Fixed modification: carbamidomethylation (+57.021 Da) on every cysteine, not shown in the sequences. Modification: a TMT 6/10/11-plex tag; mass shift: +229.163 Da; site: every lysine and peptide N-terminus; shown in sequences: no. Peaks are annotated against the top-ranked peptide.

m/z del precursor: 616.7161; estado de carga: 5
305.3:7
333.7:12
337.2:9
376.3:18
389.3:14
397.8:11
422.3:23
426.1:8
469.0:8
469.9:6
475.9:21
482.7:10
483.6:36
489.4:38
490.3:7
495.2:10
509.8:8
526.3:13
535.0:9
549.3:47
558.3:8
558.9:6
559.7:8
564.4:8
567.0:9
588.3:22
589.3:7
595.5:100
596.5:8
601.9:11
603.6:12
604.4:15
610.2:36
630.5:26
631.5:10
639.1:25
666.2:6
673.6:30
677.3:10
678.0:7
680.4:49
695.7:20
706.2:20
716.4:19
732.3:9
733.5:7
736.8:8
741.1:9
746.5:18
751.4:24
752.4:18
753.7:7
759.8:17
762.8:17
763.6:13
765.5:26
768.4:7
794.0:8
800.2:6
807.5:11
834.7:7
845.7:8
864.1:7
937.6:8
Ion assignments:
b4++ 305.3
b5++ 333.7
y3 389.3
b6++ 397.8
b7++ 426.1
b3 495.2
y4 526.3
y10++ 595.5
b5 666.2
y14++ 807.5
y15++ 864.1
Likeliest peptide: GAHNGQGLGNAFLSHISACDGIFHLTR [99%]
Bonds covered: 10 of 26 | From protein: Obg-like ATPase 1 (OLA1, Q9NTK5) | Location: 99-125 | Precursor neutral mass: 3078.544 Da | Residues the ladder does not order: G1-H3, L8-F12, S14-S17, A18-F23, L25-R27

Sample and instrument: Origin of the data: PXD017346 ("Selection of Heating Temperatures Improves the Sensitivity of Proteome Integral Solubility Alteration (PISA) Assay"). Organism: Homo sapiens. Conditions of this sample: material: cell line lysate. The digestion used trypsin. The fragmentation method was CID, and the measurements were made on Orbitrap Fusion. Expect fragment mass errors of up to 0.5 m/z.